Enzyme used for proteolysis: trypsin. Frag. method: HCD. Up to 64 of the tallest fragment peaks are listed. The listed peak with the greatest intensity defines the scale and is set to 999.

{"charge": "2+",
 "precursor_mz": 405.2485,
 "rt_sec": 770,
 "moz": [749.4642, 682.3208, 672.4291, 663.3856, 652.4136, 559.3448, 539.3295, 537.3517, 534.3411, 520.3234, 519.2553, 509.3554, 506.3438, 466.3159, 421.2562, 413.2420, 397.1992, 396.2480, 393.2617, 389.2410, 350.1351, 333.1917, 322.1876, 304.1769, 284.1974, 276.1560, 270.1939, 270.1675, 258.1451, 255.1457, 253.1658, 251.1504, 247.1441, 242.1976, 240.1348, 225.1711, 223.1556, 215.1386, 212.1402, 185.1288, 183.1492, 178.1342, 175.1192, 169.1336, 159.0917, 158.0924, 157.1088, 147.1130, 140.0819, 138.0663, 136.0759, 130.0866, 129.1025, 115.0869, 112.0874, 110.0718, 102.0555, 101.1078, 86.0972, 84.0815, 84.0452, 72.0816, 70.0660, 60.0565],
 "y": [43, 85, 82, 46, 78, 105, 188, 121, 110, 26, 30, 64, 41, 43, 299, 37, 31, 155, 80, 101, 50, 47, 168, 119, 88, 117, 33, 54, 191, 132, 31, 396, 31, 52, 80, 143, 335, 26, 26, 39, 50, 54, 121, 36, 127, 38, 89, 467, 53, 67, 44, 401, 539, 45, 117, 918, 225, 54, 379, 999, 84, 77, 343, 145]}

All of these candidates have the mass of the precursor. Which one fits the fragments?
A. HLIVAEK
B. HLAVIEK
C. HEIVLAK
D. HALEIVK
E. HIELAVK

(B)
Looking at matched b and y ions, we get 7 for A, 10 for B, 4 for C, 4 for D and 6 for E.

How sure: 99%
Fragment ions:
72.08,immonium V
84.05,immonium E-18
84.08,immonium K-17
86.10,immonium L/I
101.11,immonium K
102.06,immonium E
110.07,immonium H
129.10,y(1)-18
130.09,y(1)-17
147.11,y(1)
185.13,internal LA
223.16,a(2)
251.15,b(2)
258.15,y(2)-18
276.16,y(2)
284.20,internal LAV
304.18,b(3)-18
322.19,b(3)
389.24,y(3)
393.26,a(4)
413.24,internal AVIE
421.26,b(4)
506.34,a(5)
534.34,b(5)
559.34,y(5)
663.39,b(6)
672.43,y(6)
Further peaks fit a co-eluting peptide: RLPVAPR, charge 2, m/z 404.76; its peaks: y(1) 175.12, b(2) 270.19, b(4) 466.32, b(5) 537.35, y(5) 539.33, y(6) 652.41